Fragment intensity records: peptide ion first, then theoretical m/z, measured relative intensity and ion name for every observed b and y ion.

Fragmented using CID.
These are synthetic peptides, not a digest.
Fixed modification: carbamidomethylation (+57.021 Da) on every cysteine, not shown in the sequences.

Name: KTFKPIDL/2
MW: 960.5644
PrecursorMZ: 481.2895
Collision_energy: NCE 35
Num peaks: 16
230.150 62 b2
247.129 160 y2
358.229 62 b6++
360.213 49 y3
366.718 25 y6++
377.218 74 b3
415.742 469 b7++
417.242 37 y7++
457.266 358 y4
505.313 185 b4
585.361 99 y5
602.366 49 b5
715.450 271 b6
732.429 419 y6
830.477 74 b7
833.477 999 y7

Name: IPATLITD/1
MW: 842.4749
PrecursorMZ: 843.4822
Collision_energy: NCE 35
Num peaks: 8
282.181 30 b3
348.177 10 y3
383.229 260 b4
496.313 999 b5
562.308 50 y5
609.397 759 b6
710.445 150 b7
730.398 120 y7

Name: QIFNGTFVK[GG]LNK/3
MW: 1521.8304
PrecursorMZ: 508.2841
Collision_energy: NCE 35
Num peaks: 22
147.113 20 y1
242.150 30 b2
261.156 170 y2
308.692 200 y4++
358.227 170 y5++
374.240 230 y3
389.218 30 b3
431.761 400 y6++
482.285 230 y7++
503.261 10 b4
560.283 50 b5
567.817 589 y9++
575.306 20 b9++
616.378 350 y4
641.351 999 y10++
661.330 70 b6
688.870 60 b11++
697.893 130 y11++
715.446 180 y5
808.399 50 b7
862.515 100 y6
907.467 30 b8

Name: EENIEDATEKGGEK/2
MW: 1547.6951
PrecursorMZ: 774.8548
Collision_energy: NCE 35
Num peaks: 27
259.092 40 b2
373.135 110 b3
390.198 20 y4
467.727 210 y9++
486.219 90 b4
518.293 290 y5
532.249 40 y10++
580.259 50 b10++
588.791 80 y11++
615.262 50 b5
637.281 80 b12++
645.812 539 y12++
647.336 140 y6
701.802 70 b13++
710.334 180 y13++
730.289 170 b6
748.384 270 y7
801.326 70 b7
819.421 679 y8
902.374 40 b8
934.448 639 y9
1031.416 50 b9
1063.490 999 y10
1176.574 170 y11
1273.554 20 b12
1290.617 70 y12
1402.597 60 b13

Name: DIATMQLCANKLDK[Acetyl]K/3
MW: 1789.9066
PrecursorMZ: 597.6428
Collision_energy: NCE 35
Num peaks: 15
229.118 80 b2
300.155 20 b3
317.218 10 y2
337.216 30 y5++
401.203 20 b4
429.756 10 y7++
509.771 20 y8++
545.329 20 y4
566.313 20 y9++
623.800 30 b11++
630.342 40 y10++
695.863 60 y11++
746.387 190 y12++
773.386 150 b7
781.905 999 y13++

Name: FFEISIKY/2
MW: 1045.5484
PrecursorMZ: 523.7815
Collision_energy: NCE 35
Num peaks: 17
182.081 559 y1
255.650 30 y4++
295.144 589 b2
310.176 210 y2
376.713 110 y6++
423.260 220 y3
424.187 490 b3
433.245 879 b7++
450.247 130 y7++
510.292 629 y4
537.271 90 b4
623.376 440 y5
624.303 120 b5
737.387 290 b6
752.419 999 y6
865.482 709 b7
899.487 70 y7

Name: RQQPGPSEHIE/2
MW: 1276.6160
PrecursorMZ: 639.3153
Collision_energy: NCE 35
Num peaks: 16
261.145 30 y2
285.167 20 b2
398.203 60 y3
413.226 180 b3
509.247 999 b9++
510.278 20 b4
527.246 20 y4
561.265 10 y10++
565.789 599 b10++
567.300 60 b5
664.353 20 b6
711.331 30 y6
751.385 40 b7
865.405 140 y8
880.427 190 b8
1017.486 110 b9

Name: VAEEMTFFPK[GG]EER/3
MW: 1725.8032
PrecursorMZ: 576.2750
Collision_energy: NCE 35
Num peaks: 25
171.113 50 b2
300.155 30 b3
304.162 60 y2
338.175 10 y4++
386.701 809 y5++
429.198 30 b4
433.204 40 y3
460.235 370 y6++
533.769 50 y7++
560.238 40 b5
584.293 40 y8++
647.810 10 b10++
649.814 150 y9++
661.286 30 b6
675.342 40 y4
714.335 150 y10++
772.395 380 y5
776.853 10 b12++
778.856 999 y11++
808.355 120 b7
814.375 300 y12++
919.463 130 y6
955.423 60 b8
1066.532 30 y7
1167.579 20 y8

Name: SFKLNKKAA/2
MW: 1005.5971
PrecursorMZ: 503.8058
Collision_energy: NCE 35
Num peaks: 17
161.092 38 y2
235.108 25 b2
289.187 114 y3
359.716 25 b6++
363.203 63 b3
386.756 531 y7++
417.282 152 y4
423.763 582 b7++
459.282 999 b8++
460.290 670 y8++
476.287 202 b4
531.325 139 y5
590.330 63 b5
644.409 367 y6
718.425 177 b6
772.504 215 y7
846.520 101 b7

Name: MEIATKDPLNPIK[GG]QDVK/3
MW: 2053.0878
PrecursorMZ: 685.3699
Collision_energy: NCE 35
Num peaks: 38
246.181 130 y2
261.090 250 b2
361.208 10 y3
366.206 20 y5++
374.174 130 b3
395.194 20 b7++
422.748 20 y6++
443.721 50 b8++
445.212 80 b4
471.274 549 y7++
489.267 70 y4
500.263 40 b9++
528.296 340 y8++
546.259 70 b5
557.284 100 b10++
605.810 100 b11++
633.364 340 y10++
662.352 90 b12++
674.354 270 b6
690.878 10 y11++
731.405 220 y5
754.925 190 y12++
783.421 70 b13++
789.381 210 b7
805.449 380 y13++
840.968 749 y14++
844.489 70 y6
847.451 70 b14++
886.434 90 b8
897.510 999 y15++
904.964 460 b15++
941.541 250 y7
954.498 120 b16++
962.031 230 y16++
999.518 140 b9
1055.584 70 y8
1113.561 180 b10
1265.721 10 y10